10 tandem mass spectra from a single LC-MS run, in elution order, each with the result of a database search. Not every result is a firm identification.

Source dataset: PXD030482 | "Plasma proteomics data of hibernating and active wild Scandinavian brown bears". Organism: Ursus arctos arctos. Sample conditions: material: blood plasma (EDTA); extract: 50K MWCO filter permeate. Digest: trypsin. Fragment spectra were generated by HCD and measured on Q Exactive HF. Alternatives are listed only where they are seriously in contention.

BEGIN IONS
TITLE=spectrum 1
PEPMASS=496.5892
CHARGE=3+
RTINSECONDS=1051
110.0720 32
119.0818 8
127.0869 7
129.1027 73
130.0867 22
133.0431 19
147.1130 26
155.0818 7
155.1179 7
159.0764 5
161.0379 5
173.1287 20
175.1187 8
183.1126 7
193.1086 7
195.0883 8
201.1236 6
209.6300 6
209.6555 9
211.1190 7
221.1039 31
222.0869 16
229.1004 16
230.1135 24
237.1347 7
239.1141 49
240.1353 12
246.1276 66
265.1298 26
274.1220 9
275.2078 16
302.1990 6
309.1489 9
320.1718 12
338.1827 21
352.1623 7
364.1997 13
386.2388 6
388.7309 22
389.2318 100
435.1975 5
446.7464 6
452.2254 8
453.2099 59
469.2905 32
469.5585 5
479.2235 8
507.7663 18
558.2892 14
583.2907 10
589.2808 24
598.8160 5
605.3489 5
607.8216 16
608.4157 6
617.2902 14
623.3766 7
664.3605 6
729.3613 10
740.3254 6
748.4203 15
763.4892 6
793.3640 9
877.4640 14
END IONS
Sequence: C(cam)LVTHEGSTVEKK (very strong, 99%)
Fragment annotation:
- 147.1130: y1
- 275.2078: y2
- 748.4203: y7
- 877.4640: y8
- 507.7663: y9^2
- 558.2892: y10^2
- 607.8216: y11^2
- 664.3605: y12^2
- 274.1220: b2
- 129.1027: y1-H2O
- 130.0867: y1-NH3
- 386.2388: y3-H2O
- 598.8160: y11-H2O^2
- 133.0431: a1
- 246.1276: a2
- 320.1718: int. VTH-H2O
- 338.1827: int. VTH
- 110.0720: imm H

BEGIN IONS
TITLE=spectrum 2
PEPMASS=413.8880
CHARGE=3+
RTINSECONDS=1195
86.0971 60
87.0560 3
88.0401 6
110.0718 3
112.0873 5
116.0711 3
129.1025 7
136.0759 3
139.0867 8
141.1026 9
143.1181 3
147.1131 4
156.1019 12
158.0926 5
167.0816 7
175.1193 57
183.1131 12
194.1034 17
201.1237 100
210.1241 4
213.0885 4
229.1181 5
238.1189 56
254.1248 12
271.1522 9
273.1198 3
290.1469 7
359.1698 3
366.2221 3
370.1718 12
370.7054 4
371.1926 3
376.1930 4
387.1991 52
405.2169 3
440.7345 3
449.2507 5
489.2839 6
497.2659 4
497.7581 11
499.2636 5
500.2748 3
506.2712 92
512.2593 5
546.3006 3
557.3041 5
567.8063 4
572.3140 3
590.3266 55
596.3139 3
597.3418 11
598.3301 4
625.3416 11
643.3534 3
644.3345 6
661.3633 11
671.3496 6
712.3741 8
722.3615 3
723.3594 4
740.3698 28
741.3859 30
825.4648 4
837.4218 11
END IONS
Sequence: (fo)-VNTRPSGIPDR (moderate, 80%) / VNT(fo)RPSGIPDR (very weak, 5%)
Same sequence; the site is what is uncertain.
Fragment annotation for the first candidate:
- 175.1193: y1
- 290.1469: y2
- 387.1991: y3
- 194.1034: y3^2
- 500.2748: y4
- 557.3041: y5
- 644.3345: y6
- 741.3859: y7
- 371.1926: y7^2
- 449.2507: y8^2
- 499.2636: b4
- 596.3139: b5
- 740.3698: b7
- 158.0926: y1-NH3
- 273.1198: y2-NH3
- 370.1718: y3-NH3
- 440.7345: y8-NH3^2
- 722.3615: b7-H2O
- 712.3741: a7
- 86.0971: imm L/I
- 87.0560: imm N
- 88.0401: imm D
- 112.0873: imm R-NH3

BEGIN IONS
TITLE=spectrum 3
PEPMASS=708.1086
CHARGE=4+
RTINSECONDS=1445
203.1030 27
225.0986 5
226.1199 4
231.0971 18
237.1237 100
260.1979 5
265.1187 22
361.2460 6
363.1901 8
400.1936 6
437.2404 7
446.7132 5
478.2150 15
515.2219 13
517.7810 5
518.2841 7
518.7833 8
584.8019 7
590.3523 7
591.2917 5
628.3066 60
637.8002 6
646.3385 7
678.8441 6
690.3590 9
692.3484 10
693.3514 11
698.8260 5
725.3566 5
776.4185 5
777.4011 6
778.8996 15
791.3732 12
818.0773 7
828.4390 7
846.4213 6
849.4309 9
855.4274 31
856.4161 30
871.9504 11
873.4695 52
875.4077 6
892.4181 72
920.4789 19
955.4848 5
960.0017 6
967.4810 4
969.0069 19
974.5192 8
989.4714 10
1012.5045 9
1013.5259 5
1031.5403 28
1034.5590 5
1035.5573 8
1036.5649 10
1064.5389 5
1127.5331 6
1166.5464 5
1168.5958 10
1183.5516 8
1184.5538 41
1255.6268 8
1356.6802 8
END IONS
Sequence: TYLDRQDPPSVSITSHGTPGETQTLK isolated at M+1 (very strong, 99%)
Fragment annotation:
- 260.1979: y2
- 361.2460: y3
- 590.3523: y5
- 776.4185: y7
- 873.4695: y8
- 437.2404: y8^2
- 974.5192: y9
- 1031.5403: y10
- 1168.5958: y11
- 584.8019: y11^2
- 1255.6268: y12
- 1356.6802: y13
- 678.8441: y13^2
- 778.8996: y15^2
- 828.4390: y16^2
- 871.9504: y17^2
- 920.4789: y18^2
- 969.0069: y19^2
- 646.3385: y19^3
- 265.1187: b2
- 892.4181: b7
- 446.7132: b7^2
- 989.4714: b8
- 1013.5259: y10-H2O
- 960.0017: y19-H2O^2
- 237.1237: a2
- 203.1030: int. ET-CO
- 225.0986: int. SH
- 231.0971: int. ET
- 400.1936: int. DRQ
- 515.2219: int. DRQD

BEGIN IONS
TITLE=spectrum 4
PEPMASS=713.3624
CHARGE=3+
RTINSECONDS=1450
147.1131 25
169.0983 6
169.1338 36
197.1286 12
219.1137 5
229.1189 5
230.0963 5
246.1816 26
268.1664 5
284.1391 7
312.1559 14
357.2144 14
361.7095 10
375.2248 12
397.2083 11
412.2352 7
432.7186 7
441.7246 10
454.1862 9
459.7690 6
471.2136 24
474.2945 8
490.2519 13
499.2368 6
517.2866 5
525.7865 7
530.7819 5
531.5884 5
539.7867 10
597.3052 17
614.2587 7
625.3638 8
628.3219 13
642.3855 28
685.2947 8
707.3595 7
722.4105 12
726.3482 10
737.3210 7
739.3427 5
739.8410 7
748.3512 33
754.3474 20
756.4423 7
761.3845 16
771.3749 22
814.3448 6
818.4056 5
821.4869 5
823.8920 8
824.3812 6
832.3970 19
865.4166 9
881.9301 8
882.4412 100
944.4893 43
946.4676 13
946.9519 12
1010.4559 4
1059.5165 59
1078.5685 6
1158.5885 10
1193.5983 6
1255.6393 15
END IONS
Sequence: C(cam)PGRPWKPVN(deam)GMNPAVEVK isolated at M+1 (strong, 90%)
Fragment annotation:
- 147.1131: y1
- 246.1816: y2
- 375.2248: y3
- 474.2945: y4
- 642.3855: y6
- 944.4893: y9
- 1059.5165: y10
- 1158.5885: y11
- 1255.6393: y12
- 628.3219: y12^2
- 471.2136: b4
- 754.3474: b6
- 882.4412: b7
- 441.7246: b7^2
- 490.2519: b8^2
- 1078.5685: b9
- 539.7867: b9^2
- 1193.5983: b10
- 597.3052: b10^2
- 748.3512: b13^2
- 832.3970: b15^2
- 881.9301: b16^2
- 357.2144: y3-H2O
- 625.3638: y6-NH3
- 454.1862: b4-NH3
- 737.3210: b6-NH3
- 865.4166: b7-NH3
- 432.7186: b7-H2O^2
- 530.7819: b9-H2O^2
- 739.3427: b13-H2O^2
- 739.8410: b13-NH3^2
- 823.8920: b15-NH3^2
- 230.0963: a2
- 726.3482: a6
- 707.3595: precursor-NH3^3
- 169.0983: int. PA
- 169.1338: int. PV-CO
- 197.1286: int. PV
- 229.1189: int. VE
- 268.1664: int. PAV
- 284.1391: int. PW
- 312.1559: int. PVN(deam)
- 397.2083: int. PAVE
- 412.2352: int. PWK
- 614.2587: int. PVN(deam)GMN
- 722.4105: int. PGRPWK

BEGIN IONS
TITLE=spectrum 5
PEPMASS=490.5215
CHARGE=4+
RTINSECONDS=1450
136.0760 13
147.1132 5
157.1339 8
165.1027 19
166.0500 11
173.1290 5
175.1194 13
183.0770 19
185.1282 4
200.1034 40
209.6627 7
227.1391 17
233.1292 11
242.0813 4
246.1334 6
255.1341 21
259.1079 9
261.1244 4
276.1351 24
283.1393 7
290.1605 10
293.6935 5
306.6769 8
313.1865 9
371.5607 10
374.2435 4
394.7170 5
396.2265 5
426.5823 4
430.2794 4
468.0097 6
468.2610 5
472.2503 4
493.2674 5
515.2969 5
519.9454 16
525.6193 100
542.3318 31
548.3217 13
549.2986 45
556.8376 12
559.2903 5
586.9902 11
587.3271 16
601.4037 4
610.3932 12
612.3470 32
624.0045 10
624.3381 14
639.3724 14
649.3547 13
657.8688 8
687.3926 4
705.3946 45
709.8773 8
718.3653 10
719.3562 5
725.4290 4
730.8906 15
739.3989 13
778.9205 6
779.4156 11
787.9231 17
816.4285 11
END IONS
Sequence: AQLAPYSDQLRERLAAR isolated at M+1 (very strong, 99%)
Fragment annotation:
- 175.1194: y1
- 430.2794: y4
- 293.6935: y5^2
- 556.8376: y9^2
- 371.5607: y9^3
- 657.8688: y11^2
- 739.3989: y12^2
- 493.2674: y12^3
- 787.9231: y13^2
- 525.6193: y13^3
- 549.2986: y14^3
- 586.9902: y15^3
- 200.1034: b2
- 313.1865: b3
- 548.3217: y9-NH3^2
- 649.3547: y11-NH3^2
- 730.8906: y12-NH3^2
- 778.9205: y13-H2O^2
- 779.4156: y13-NH3^2
- 183.0770: b2-NH3
- 157.1339: int. LA-CO
- 185.1282: int. LA
- 233.1292: int. PY-CO
- 261.1244: int. PY
- 136.0760: imm Y
- 587.3271: y15^3 M+1

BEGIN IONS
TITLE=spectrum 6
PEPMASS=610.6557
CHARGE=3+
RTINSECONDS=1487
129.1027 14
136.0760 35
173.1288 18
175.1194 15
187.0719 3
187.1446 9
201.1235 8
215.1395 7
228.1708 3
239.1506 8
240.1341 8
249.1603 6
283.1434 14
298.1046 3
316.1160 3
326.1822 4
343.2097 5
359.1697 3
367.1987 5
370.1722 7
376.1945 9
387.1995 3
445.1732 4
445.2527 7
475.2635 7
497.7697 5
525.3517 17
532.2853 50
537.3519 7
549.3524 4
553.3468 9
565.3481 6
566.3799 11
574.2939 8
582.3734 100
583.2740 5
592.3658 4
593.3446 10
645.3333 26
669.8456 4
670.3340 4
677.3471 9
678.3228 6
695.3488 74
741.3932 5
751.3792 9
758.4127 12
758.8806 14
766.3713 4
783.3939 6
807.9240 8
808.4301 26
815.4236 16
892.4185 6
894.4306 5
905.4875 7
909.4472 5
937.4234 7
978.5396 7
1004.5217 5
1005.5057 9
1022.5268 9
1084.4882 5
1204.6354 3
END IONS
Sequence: QKPGQSPEGLIYGVSNR (moderate, 75%)
Fragment annotation:
- 175.1194: y1
- 376.1945: y3
- 475.2635: y4
- 532.2853: y5
- 695.3488: y6
- 808.4301: y7
- 978.5396: y9
- 1204.6354: y11
- 909.4472: b9
- 1022.5268: b10
- 359.1697: y3-NH3
- 678.3228: y6-NH3
- 239.1506: b2-H2O
- 240.1341: b2-NH3
- 892.4185: b9-NH3
- 1004.5217: b10-H2O
- 1005.5057: b10-NH3
- 669.8456: b13-NH3^2
- 187.0719: int. EG
- 283.1434: int. PGQ
- 370.1722: int. PGQS
- 136.0760: imm Y

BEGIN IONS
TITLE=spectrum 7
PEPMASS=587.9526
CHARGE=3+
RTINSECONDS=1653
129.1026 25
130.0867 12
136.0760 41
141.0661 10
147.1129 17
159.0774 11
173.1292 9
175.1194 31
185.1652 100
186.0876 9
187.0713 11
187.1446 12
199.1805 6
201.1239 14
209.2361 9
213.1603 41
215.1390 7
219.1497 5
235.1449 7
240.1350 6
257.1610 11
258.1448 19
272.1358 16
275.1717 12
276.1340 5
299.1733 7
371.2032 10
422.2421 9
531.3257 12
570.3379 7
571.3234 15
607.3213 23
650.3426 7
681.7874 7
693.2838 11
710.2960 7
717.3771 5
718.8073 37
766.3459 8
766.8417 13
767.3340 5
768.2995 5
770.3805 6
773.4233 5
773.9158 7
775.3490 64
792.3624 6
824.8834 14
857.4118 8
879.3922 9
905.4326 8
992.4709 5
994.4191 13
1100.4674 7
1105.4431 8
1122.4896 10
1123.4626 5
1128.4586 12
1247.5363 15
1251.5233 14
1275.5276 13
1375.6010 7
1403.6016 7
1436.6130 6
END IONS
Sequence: IVLGQEQDSYGGAFQK + a sodium ion in place of a proton (+21.982 Da) (site open) (strong, 90%)
Fragment annotation:
- 147.1129: y1
- 275.1717: y2
- 422.2421: y3
- 607.3213: y6
- 770.3805: y7
- 857.4118: y8
- 994.4191: y9
- 1122.4896: y10
- 1251.5233: y11
- 1436.6130: y13
- 718.8073: y13^2
- 775.3490: y14^2
- 824.8834: y15^2
- 213.1603: b2
- 905.4326: b8
- 992.4709: b9
- 129.1026: y1-H2O
- 130.0867: y1-NH3
- 257.1610: y2-H2O
- 258.1448: y2-NH3
- 1105.4431: y10-NH3
- 681.7874: y12-NH3^2
- 710.2960: y13-NH3^2
- 766.3459: y14-H2O^2
- 766.8417: y14-NH3^2
- 185.1652: a2
- 186.0876: int. GQ
- 276.1340: int. FQ
- 299.1733: int. LGQ
- 136.0760: imm Y

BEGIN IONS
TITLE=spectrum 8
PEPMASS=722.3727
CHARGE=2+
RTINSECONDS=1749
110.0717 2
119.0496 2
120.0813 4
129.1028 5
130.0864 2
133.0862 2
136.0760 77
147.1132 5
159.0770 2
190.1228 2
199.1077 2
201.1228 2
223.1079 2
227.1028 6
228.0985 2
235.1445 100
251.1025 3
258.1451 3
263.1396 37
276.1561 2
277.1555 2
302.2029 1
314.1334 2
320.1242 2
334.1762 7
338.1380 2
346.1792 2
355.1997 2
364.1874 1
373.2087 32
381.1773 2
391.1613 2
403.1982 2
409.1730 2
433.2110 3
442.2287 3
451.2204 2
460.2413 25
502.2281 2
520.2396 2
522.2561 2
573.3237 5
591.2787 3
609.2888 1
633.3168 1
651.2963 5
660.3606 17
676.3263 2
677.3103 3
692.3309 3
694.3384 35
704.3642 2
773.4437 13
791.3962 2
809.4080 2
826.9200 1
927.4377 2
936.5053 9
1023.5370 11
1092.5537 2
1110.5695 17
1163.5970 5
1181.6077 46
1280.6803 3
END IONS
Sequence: unassigned

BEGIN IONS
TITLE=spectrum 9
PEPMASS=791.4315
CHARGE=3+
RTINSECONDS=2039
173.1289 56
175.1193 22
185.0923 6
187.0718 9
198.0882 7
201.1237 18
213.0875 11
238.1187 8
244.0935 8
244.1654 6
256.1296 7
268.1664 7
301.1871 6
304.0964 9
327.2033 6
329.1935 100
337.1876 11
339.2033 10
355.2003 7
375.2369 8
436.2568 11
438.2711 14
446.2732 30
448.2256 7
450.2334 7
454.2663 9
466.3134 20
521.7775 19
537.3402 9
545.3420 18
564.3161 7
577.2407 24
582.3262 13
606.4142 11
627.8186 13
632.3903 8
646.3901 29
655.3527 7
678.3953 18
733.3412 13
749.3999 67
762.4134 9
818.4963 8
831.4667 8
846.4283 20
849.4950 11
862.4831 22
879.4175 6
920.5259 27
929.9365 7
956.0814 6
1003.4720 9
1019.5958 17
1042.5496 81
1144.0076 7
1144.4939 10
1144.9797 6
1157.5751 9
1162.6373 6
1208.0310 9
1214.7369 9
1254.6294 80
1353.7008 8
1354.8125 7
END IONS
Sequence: GPTVVQPGIAVVPDPVLRPC(triox)PGR (strong, 85%)
Fragment annotation:
- 175.1193: y1
- 329.1935: y3
- 577.2407: y5
- 733.3412: y6
- 846.4283: y7
- 1042.5496: y9
- 521.7775: y9^2
- 1157.5751: y10
- 1254.6294: y11
- 627.8186: y11^2
- 1353.7008: y12
- 762.4134: y14^2
- 256.1296: b3
- 355.2003: b4
- 454.2663: b5
- 582.3262: b6
- 920.5259: b10
- 1019.5958: b11
- 238.1187: b3-H2O
- 337.1876: b4-H2O
- 436.2568: b5-H2O
- 564.3161: b6-H2O
- 831.4667: b9-H2O
- 327.2033: a4
- 173.1289: int. TV-CO
- 185.0923: int. PD-CO
- 201.1237: int. TV
- 213.0875: int. PD
- 268.1664: int. PGI
- 339.2033: int. PGIA
- 438.2711: int. PGIAV
- 466.3134: int. PVLR
- 537.3402: int. PGIAVV
- 678.3953: int. PDPVLR

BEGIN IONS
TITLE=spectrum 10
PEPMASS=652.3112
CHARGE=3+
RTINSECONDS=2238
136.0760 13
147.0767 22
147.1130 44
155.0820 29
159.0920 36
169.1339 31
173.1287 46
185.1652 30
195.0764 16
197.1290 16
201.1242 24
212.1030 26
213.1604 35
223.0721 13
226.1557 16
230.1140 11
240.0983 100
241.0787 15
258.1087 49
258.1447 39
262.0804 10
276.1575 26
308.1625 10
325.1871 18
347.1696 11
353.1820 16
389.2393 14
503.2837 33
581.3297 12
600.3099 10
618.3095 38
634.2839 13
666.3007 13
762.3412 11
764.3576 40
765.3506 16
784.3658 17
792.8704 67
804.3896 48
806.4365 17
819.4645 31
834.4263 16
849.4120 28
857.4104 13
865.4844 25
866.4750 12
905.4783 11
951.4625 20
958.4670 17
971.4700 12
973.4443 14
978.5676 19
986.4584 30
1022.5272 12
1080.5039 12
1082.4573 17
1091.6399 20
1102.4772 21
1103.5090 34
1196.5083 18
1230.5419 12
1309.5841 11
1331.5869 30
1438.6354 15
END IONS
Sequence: unknown